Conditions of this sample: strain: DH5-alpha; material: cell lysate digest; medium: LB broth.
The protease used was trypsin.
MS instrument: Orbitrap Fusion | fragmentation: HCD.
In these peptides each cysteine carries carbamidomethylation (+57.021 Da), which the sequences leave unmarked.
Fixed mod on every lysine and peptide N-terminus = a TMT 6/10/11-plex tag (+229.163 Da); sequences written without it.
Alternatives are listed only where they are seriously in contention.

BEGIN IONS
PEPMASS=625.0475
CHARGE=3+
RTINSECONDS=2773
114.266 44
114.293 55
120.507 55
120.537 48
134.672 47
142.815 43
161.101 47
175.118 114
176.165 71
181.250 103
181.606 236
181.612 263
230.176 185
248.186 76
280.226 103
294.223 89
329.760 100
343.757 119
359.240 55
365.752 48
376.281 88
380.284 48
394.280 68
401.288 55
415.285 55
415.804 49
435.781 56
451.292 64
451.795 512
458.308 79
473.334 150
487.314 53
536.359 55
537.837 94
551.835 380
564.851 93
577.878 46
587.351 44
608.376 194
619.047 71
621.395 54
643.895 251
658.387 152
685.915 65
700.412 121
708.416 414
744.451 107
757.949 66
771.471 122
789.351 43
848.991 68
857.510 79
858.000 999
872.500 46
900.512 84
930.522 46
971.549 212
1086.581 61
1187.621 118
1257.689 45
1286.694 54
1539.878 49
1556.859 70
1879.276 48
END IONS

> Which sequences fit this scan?
KVTDAEIAEVLAR (99%)

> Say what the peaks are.
175.118 y1 | 359.240 y3 | 458.308 y4 | 587.351 y5 | 658.387 y6 | 771.471 y7 | 900.512 y8 | 971.549 y9 | 1086.581 y10 | 1187.621 y11 | 1286.694 y12 | 294.223 b1++ | 343.757 b2++ | 394.280 b3++ | 451.795 b4++ | 487.314 b5++ | 551.835 b6++ | 608.376 b7++ | 643.895 b8++ | 708.416 b9++ | 757.949 b10++ | 619.047 p-H2O+++

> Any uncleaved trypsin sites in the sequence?
The chain stayed uncut after K1, which makes 1.

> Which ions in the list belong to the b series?
b1, b2, b3, b4, b5, b6, b7, b8, b9 and b10.

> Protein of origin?
Chaperone protein ClpB (clpB, P63285), residues 530 to 542.

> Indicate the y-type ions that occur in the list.
y1, y3, y4, y5, y6, y7, y8, y9, y10, y11 and y12.